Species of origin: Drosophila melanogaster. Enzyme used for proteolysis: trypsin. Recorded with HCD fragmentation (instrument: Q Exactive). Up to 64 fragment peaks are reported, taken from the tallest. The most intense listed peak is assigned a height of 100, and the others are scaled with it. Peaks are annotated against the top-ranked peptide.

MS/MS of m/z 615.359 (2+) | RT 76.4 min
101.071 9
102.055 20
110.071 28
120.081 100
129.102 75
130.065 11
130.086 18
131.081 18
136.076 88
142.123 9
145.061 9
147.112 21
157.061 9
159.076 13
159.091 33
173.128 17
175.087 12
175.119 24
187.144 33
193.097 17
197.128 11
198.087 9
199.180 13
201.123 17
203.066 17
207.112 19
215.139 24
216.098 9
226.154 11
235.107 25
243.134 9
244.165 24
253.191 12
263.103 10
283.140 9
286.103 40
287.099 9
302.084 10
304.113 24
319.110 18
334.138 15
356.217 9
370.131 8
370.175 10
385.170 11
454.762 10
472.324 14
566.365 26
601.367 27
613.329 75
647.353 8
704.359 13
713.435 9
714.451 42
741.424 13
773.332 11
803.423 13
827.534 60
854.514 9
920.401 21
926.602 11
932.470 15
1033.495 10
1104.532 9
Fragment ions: y1 +R at 175.119, y4 +LIA at 472.324, y5 +E at 601.367, y6 +L at 714.451, y7 +L at 827.534, y8 +V at 926.602, b2 +SD at 203.066, b3 +T at 304.113, b3-H2O at 286.103, b4-H2O at 385.170, int LLE at 356.217, Imm-E at 102.055
Leading candidate: SDTVLLELIAR
Posterior probability: 99%
Modified residues: none
Theoretical neutral mass: 1228.7027 Da
Measured neutral mass: 1228.703 Da
Residues whose order the peaks leave open: S1-D2, L8-A10